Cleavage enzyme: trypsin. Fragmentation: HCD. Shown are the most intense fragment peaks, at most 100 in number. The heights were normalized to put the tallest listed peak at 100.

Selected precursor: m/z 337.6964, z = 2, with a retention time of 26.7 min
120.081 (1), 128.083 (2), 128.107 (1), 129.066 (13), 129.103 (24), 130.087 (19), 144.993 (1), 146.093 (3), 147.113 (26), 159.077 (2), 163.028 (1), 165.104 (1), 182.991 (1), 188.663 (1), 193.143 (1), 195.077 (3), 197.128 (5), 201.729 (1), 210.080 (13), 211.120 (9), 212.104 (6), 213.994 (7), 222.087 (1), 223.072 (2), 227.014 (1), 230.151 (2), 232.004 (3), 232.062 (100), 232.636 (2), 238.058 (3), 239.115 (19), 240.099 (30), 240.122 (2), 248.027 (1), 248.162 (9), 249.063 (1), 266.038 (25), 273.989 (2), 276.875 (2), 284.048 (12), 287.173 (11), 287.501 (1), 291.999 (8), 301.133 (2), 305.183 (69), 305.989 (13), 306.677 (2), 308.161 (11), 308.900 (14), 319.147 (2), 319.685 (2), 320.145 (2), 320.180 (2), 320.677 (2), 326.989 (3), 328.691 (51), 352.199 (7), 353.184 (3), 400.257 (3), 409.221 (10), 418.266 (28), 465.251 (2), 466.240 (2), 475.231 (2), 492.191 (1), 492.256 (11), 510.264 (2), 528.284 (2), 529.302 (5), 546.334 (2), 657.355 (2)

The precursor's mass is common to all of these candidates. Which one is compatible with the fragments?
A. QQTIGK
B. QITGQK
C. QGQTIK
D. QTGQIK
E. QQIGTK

Best fit: E
Matched b and y ions by option: 4 for A, 3 for B, 3 for C, 3 for D and 6 for E.

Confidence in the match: 99%
Fragment ions: 129.103 is y1-H2O; 130.087 is y1-NH3; 147.113 is y1; 159.077 is int GT; 230.151 is y2-H2O; 239.115 is b2-H2O; 240.099 is b2-NH3; 248.162 is y2; 287.173 is y3-H2O; 305.183 is y3; 328.691 is p-H2O++; 352.199 is b3-H2O; 353.184 is b3-NH3; 400.257 is y4-H2O; 409.221 is b4-H2O; 418.266 is y4; 510.264 is b5-H2O; 528.284 is b5; 529.302 is y5-NH3; 546.334 is y5